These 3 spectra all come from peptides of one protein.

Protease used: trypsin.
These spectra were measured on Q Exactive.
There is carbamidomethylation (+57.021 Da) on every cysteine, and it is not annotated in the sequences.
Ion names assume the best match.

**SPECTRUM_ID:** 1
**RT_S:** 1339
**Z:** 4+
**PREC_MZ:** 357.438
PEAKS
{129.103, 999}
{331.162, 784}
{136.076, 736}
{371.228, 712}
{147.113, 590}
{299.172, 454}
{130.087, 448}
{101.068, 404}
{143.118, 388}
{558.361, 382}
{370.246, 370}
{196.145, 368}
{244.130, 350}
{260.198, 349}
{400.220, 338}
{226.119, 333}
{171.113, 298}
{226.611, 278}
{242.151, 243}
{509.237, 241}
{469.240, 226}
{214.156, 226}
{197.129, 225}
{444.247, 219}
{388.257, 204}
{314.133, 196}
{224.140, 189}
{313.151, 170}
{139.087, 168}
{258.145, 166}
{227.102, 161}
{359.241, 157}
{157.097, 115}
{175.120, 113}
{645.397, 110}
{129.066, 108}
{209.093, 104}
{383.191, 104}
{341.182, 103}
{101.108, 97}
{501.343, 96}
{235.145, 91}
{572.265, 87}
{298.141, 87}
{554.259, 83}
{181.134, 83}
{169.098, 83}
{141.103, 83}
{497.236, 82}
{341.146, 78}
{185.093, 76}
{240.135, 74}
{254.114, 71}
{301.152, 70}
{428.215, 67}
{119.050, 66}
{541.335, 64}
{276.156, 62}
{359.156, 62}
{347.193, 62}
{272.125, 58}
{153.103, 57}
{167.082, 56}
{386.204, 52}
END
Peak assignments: 129.103 (y1-H2O); 331.162 (a3); 136.076 (imm(Y)); 147.113 (y1); 130.087 (y1-NH3); 244.130 (b2); 226.119 (b2-H2O); 444.247 (y4); 258.145 (y2-H2O); 227.102 (b2-NH3); 101.108 (imm(K)); 298.141 (int(PAE)); 341.146 (b3-H2O); 276.156 (y2); 359.156 (b3); 347.193 (y3)
Best match: DKDYAYVKPAEK
Reliability: near certain
Could also be: none
Likely also present: KDSPSGIQIK (3+, m/z 358.21): 260.198 (y2); 388.257 (y3); 428.215 (b4); 501.343 (y4); 558.361 (y5); 572.265 (b6); 645.397 (y6)

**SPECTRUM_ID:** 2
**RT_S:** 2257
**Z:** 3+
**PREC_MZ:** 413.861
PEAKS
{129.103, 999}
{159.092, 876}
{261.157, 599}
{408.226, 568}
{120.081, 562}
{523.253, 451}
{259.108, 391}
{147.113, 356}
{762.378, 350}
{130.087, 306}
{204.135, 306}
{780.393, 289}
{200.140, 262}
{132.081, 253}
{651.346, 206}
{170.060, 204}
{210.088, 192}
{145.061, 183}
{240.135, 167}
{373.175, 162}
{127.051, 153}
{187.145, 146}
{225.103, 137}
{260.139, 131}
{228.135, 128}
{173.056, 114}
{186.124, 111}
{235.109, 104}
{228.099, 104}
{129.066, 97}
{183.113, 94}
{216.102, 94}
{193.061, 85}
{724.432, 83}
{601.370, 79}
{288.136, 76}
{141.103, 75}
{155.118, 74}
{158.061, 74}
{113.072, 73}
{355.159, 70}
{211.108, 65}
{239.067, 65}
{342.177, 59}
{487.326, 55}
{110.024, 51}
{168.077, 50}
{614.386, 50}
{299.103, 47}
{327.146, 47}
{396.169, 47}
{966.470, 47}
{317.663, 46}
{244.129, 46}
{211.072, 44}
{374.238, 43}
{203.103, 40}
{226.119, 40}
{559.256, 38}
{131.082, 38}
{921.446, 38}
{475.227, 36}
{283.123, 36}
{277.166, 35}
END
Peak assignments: 129.103 (y1-H2O); 159.092 (imm(W)); 261.157 (y3); 408.226 (y4); 120.081 (imm(F)); 523.253 (y5); 147.113 (y1); 762.378 (y7-H2O); 130.087 (y1-NH3); 204.135 (y2); 780.393 (y7); 651.346 (y6); 145.061 (a2); 373.175 (int(EKD)); 260.139 (int(TW-CO)); 173.056 (b2); 186.124 (y2-H2O); 288.136 (int(TW)); 966.470 (y8); 317.663 (y6-NH3++); 244.129 (y3-NH3); 559.256 (int(WEKD)); 131.082 (y3++); 475.227 (y8-NH3++)
Best match: DGTWEKDFGGK
Reliability: near certain
Could also be: none

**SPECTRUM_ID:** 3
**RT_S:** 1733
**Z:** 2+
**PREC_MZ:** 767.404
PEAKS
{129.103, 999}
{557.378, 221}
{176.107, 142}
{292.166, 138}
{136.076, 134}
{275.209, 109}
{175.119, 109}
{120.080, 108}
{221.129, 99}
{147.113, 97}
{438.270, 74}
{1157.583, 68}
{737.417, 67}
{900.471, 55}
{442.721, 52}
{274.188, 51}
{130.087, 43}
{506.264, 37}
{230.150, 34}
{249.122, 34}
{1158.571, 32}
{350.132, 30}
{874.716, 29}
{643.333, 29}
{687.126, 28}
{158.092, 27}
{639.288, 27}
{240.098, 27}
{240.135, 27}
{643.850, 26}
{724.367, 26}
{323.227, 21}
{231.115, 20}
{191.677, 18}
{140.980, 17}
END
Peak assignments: 129.103 (y1-H2O); 136.076 (imm(Y)); 275.209 (y2); 120.080 (imm(F)); 221.129 (a2); 147.113 (y1); 438.270 (y3); 1157.583 (y9); 737.417 (y6); 900.471 (y7); 130.087 (y1-NH3); 506.264 (b4); 249.122 (b2); 350.132 (int(YDA)); 643.333 (y10++); 231.115 (b2-H2O)
Best match: FTKEQYDAIYKK
Reliability: near certain
Could also be: none

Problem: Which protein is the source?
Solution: BMP family ABC transporter substrate-binding protein (FUT82_12460, A0AAE6M7N3, Treponema phagedenis).

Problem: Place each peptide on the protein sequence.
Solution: DKDYAYVKPAEK (69-80), DGTWEKDFGGK (292-302), FTKEQYDAIYKK (332-343).

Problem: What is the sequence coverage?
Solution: Coverage = 35/383 residues = 9%.